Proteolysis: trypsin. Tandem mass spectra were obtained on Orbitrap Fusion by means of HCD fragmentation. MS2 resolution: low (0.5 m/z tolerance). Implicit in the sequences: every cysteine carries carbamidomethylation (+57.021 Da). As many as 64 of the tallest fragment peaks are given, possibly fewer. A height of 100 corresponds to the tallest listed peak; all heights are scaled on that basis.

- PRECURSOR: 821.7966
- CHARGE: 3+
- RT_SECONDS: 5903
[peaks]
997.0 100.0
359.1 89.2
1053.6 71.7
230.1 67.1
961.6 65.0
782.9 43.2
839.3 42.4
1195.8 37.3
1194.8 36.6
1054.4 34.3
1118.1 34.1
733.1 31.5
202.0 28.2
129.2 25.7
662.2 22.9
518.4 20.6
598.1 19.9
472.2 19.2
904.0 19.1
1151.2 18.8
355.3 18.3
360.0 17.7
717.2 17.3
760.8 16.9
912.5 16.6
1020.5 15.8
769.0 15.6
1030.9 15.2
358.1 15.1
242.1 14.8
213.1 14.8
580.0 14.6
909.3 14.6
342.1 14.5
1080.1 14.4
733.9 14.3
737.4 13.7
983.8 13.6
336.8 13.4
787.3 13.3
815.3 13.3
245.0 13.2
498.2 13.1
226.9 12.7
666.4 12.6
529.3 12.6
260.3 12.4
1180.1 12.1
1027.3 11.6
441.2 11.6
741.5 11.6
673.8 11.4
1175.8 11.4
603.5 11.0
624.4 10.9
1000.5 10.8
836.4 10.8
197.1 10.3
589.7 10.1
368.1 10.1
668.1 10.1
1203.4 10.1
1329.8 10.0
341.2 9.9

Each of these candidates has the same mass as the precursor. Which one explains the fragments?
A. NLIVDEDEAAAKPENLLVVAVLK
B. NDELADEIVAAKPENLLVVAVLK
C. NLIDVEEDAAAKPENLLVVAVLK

B, that is, NDELADEIVAAKPENLLVVAVLK. For the b and y ions, the match counts are 9 for A, 18 for B and 9 for C.

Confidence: strong
Matched peaks:
y19^2: 997.0
y3 or b3: 359.1
b2: 230.1
y18^2: 961.6
y15^2: 782.9
y16^2: 839.3
y11: 1194.8
y21^2: 1118.1
y14^2: 733.1
a2: 202.0
y12^2: 662.2
y11^2: 598.1
b4: 472.2
y17^2: 904.0
b2-17: 213.1
b3-17 or y3-17: 342.1
b7: 787.3
y5: 529.3
y2: 260.3
y7: 741.5
y3-18 or b3-18: 341.2